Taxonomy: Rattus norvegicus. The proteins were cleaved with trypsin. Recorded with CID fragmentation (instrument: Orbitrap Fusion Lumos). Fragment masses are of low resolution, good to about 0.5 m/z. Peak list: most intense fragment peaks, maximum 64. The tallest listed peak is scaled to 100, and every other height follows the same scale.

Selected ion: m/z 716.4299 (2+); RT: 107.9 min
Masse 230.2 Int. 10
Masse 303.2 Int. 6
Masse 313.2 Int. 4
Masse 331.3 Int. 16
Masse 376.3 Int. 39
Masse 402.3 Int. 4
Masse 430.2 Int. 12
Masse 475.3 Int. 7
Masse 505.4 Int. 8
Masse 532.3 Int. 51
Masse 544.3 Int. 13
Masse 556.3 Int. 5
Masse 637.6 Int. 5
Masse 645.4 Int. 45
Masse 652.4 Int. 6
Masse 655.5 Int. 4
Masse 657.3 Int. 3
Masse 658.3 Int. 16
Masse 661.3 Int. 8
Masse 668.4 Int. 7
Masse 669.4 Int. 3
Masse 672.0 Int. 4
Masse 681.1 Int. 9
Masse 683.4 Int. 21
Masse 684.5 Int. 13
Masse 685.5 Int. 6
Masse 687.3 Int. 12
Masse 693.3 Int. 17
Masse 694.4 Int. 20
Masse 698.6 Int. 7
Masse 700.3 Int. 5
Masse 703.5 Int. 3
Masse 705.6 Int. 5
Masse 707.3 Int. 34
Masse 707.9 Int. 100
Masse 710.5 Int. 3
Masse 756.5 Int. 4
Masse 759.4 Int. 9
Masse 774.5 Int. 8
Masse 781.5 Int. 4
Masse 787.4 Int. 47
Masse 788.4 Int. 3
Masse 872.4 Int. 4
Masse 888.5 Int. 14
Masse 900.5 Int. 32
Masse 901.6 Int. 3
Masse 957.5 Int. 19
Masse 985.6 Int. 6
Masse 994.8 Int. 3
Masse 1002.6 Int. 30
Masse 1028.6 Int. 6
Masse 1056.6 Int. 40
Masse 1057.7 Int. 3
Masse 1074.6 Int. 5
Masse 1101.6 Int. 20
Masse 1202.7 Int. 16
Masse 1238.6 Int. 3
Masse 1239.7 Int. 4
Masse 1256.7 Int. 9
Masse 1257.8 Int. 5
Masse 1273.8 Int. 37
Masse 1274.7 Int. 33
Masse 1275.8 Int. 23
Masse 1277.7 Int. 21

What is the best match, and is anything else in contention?
[TMT6plex]-TVNNEIGVK[TMT6plex]
Posterior probability: 99%

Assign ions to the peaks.
y1 376.3, y2 475.3, y3 532.3, y4 645.4, y5 774.5, y6 888.5, y7 1002.6, y8 1101.6, b1 331.3, b2 430.2, b3 544.3, b4 658.3, b5 787.4, b6 900.5, b7 957.5, b8 1056.6, y5-H2O 756.5, y7-NH3 985.6, a1 303.2, a2 402.3, a5 759.4, a8 1028.6, precursor-H2O^2 707.3, b5 isotope 788.4, b6 isotope 901.6, b8 isotope 1057.7

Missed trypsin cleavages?
Count: 0.

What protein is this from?
Cysteine desulfurase (Nfs1, Q99P39), residues 198 to 206.

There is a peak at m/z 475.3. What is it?
What appears at m/z 475.3 is y2, namely the last 2 residues (VK), charge 1+.